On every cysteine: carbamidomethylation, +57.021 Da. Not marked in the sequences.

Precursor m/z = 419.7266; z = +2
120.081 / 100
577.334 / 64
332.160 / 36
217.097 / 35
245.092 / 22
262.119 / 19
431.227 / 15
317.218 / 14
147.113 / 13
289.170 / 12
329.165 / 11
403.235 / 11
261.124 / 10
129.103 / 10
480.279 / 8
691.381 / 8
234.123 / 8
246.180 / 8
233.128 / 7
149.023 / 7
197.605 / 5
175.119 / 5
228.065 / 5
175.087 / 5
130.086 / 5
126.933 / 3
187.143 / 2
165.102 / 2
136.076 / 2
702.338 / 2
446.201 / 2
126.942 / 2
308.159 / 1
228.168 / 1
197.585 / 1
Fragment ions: 147.113 y1, 246.180 y2, 317.218 y3, 480.279 y4, 577.334 y5, 289.170 y5 2+, 691.381 y6, 262.119 b2, 129.103 y1-H2O, 130.086 y1-NH3, 228.168 y2-H2O, 245.092 b2-NH3, 234.123 a2, 233.128 int PY-CO, 261.124 int PY, 332.160 int PYA, 431.227 int PYAV, 446.201 int NPYA, 120.081 imm F, 136.076 imm Y
Interpretation: FNPYAVK
Assignment confidence: 99%
Modified residues: none | Chemical formula: C41H59N9O10 | Error: +0.2 ppm

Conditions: Digestion was done with trypsin. Dissociation method: HCD.